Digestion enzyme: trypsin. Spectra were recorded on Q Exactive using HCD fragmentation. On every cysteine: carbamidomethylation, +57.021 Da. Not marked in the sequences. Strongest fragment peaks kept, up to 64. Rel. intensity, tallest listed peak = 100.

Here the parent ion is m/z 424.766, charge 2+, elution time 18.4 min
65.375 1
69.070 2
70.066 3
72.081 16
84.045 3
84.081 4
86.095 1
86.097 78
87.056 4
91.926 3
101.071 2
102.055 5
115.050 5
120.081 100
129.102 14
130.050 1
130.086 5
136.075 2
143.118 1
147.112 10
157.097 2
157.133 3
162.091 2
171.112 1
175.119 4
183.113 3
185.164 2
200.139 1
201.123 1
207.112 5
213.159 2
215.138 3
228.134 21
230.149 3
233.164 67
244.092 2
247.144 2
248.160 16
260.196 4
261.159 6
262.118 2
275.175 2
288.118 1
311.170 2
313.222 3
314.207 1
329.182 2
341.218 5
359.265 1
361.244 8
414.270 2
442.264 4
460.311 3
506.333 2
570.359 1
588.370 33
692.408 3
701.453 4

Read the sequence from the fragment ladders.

For the precursor at m/z 424.766 in charge state 2+, the neutral mass is 847.517 Da.

The y-ion series, read from the C-terminus, with a start of 19.018 (water plus a proton):
y1 147.112: +128.094 = K
y2 248.160: +101.048 = T
y3 361.244: +113.084 = L/I
y4 460.311: +99.067 = V
y? 588.370: +128.059 = a gap (could be Q, or A + G, in either order)
y? 701.453: +113.083 = L/I
Remaining mass between the last y ion and MH+: 147.07 = F

The steps fix FL(128.059 Da)VLTK, where a mass stands for residues that they leave open. Each L may be isoleucine.

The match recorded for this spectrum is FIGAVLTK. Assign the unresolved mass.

Gap 128.059 -> GA (128.059)
Its calculated mass is 847.517 Da, and the precursor gives 847.517.

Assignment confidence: 0.99
Identified fragments:
m/z 72.081: immonium V
m/z 84.081: immonium K-NH3
m/z 86.097: immonium L/I
m/z 120.081: immonium F
m/z 129.102: y_1-H2O+
m/z 130.086: y_1-NH3+
m/z 143.118: int(IG-CO)
m/z 147.112: y_1+
m/z 171.112: int(IG)
m/z 185.164: int(VL-CO)
m/z 213.159: int(VL)
m/z 215.138: int(LT)
m/z 228.134: int(GAV)
m/z 230.149: y_2-H2O+
m/z 233.164: a_2+
m/z 248.160: y_2+
m/z 261.159: b_2+
m/z 314.207: int(VLT)
m/z 341.218: int(IGAV)
m/z 361.244: y_3+
m/z 460.311: y_4+
m/z 570.359: y_6-H2O+
m/z 588.370: y_6+
m/z 701.453: y_7+